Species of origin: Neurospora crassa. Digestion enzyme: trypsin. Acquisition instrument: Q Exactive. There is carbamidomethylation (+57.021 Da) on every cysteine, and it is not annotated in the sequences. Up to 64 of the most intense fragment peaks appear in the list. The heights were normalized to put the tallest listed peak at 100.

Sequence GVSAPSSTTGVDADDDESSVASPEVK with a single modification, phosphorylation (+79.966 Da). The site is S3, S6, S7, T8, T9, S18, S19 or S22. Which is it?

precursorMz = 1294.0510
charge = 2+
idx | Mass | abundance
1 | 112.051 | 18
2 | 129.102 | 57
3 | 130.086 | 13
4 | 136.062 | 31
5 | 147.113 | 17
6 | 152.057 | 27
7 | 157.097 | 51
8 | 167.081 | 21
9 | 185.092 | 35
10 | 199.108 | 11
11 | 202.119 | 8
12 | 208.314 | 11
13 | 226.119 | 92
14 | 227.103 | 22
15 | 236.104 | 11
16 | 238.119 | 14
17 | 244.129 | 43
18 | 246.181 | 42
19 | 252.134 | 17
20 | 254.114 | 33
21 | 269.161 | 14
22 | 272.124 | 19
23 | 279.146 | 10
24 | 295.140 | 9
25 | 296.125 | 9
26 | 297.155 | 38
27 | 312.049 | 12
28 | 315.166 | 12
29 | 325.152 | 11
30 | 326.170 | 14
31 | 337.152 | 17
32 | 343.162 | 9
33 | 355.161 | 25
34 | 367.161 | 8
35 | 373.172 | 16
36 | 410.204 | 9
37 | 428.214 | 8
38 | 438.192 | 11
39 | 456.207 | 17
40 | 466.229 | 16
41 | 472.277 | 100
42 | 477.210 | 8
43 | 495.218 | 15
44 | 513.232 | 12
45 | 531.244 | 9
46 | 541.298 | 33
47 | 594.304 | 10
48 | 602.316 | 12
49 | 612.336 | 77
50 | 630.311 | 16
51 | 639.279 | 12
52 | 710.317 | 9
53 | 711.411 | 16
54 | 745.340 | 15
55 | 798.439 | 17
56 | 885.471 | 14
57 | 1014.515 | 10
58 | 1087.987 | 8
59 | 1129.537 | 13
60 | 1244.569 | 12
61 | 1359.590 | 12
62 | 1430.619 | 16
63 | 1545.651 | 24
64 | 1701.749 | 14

Modification at S22 explains y5 at 639.279 and y6 at 710.317; modification at S19 does not. Looking at y5 at 639.279 and y6 at 710.317, the match is with S22, not with S18. Ion(s) y5 at 639.279 and y6 at 710.317: match for S22, no match for T9. With the modification at S22, the peptide reads GVSAPSSTTGVDADDDESSVAS(ph)PEVK.

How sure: 99%
Peak identities: 129.10 = a2, 130.09 = y1-NH3, 147.11 = y1, 157.10 = b2, 167.08 = int(PS-H2O), 185.09 = int(PS), 199.11 = int(PE-CO), 226.12 = b3-H2O, 227.10 = int(PE), 244.13 = b3, 246.18 = y2, 254.11 = int(PSS-H2O), 272.12 = int(PSS), 297.16 = b4-H2O, 315.17 = b4, 326.17 = int(PEV), 343.16 = int(SAPS), 373.17 = int(PSST), 472.28 = y4, 531.24 = int(PSSTTG), 541.30 = y5-H3PO4, 612.34 = y6-H3PO4, 639.28 = y5, 710.32 = y6, 798.44 = y8-H3PO4, 885.47 = y9-H3PO4, 1014.52 = y10-H3PO4, 1087.99 = y22-H3PO4(2+), 1129.54 = y11-H3PO4, 1244.57 = y12-H3PO4, 1359.59 = y13-H3PO4, 1430.62 = y14-H3PO4, 1545.65 = y15-H3PO4, 1701.75 = y17-H3PO4